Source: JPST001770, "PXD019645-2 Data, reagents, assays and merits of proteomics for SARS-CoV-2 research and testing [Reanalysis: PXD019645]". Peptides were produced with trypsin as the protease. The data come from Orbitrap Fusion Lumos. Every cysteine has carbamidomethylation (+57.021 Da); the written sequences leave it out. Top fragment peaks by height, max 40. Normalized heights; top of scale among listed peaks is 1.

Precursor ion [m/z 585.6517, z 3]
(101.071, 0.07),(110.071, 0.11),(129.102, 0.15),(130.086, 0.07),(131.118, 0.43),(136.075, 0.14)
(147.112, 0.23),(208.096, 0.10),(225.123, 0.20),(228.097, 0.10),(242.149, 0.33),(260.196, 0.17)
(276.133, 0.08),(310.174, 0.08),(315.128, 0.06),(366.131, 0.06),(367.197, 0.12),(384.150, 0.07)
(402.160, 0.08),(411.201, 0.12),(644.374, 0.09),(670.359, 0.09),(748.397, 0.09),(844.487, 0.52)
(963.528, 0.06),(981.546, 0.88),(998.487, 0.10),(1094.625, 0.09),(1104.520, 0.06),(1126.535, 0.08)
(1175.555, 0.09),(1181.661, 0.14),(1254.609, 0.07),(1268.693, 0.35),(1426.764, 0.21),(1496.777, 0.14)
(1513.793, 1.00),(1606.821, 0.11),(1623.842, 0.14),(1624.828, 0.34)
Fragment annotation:
147.112 → y_1 +K
260.196 → y_2 +L
644.374 → y_5 +QQQ
844.487 → y_7 +SL
981.546 → y_8 +H
1094.625 → y_9 +I
1181.661 → y_10 +S
1268.693 → y_11 +S
1426.764 → y_13 +SA
1513.793 → y_14 +S
242.149 → b_2 +LQ
998.487 → b_10
129.102 → y_1-H2O
130.086 → y_1-NH3
963.528 → y_8-H2O
1496.777 → y_14-NH3
748.397 → y_14-H2O++
1623.842 → y_15-H2O
1624.828 → y_15-NH3
225.123 → b_2-NH3
101.071 → Q immonium
110.071 → H immonium
Best hit: LQSSASSIHSLQQQLK, probability 99%
Intensity explained: 74% | Order not fixed by the main ion series: L1-Q2, S4-A5